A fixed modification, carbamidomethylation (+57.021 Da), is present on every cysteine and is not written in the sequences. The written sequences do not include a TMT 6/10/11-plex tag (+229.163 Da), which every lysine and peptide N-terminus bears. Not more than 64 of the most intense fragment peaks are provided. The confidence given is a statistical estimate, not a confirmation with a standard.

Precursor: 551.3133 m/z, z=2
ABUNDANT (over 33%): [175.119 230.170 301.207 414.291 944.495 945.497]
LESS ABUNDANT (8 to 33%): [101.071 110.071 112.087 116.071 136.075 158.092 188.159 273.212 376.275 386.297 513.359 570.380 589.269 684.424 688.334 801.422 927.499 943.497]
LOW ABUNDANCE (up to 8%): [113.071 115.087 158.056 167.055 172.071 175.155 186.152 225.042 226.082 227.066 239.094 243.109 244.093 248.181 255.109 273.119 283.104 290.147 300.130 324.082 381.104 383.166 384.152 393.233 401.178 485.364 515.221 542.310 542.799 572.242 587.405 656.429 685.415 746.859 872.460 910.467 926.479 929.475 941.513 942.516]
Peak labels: [(175.12, "y1"), (290.15, "y2"), (589.27, "y5"), (688.33, "y6"), (801.42, "y7"), (301.21, "b1"), (414.29, "b2"), (513.36, "b3"), (570.38, "b4"), (684.42, "b5"), (927.50, "b7"), (158.09, "y1-NH3"), (273.12, "y2-NH3"), (401.18, "y3-NH3"), (515.22, "y4-NH3"), (572.24, "y5-NH3"), (273.21, "a1"), (386.30, "a2"), (485.36, "a3"), (656.43, "a5"), (542.31, "parent-H2O++"), (542.80, "parent-NH3++"), (172.07, "int. GN"), (243.11, "int. NQ"), (244.09, "int. QD"), (300.13, "int. GNQ"), (101.07, "Q immonium"), (112.09, "R-NH3 immonium"), (230.17, "intact tag")]
Leading candidate: ALVGNQDR - high, 99%
Modified residues: only the fixed ones
Elemental formula: C43[13C]4H81N14[15N]O15
Calculated mass: 1100.6141 Da
Intensity explained: 67%
Bond coverage: 7 of 7
Source protein: Alpha-2-macroglobulin (A2M, A0ABI7YCN6)
Location: 1145-1152
Observed mass: 1100.612 Da

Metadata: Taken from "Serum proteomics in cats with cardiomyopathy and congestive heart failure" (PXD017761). Species of origin: Felis catus. The study looks for serum protein biomarkers of feline primary cardiomyopathy with congestive heart failure. Serum from cats with cardiomyopathy and congestive heart failure, cats with asymptomatic cardiomyopathy and healthy cats was compared by TMT-based quantitative proteomics. Each run is a TMT sixplex pool of five samples plus a pooled internal standard. Recorded for this sample: material: serum. enzyme=trypsin. Instrument for these spectra: Q Exactive.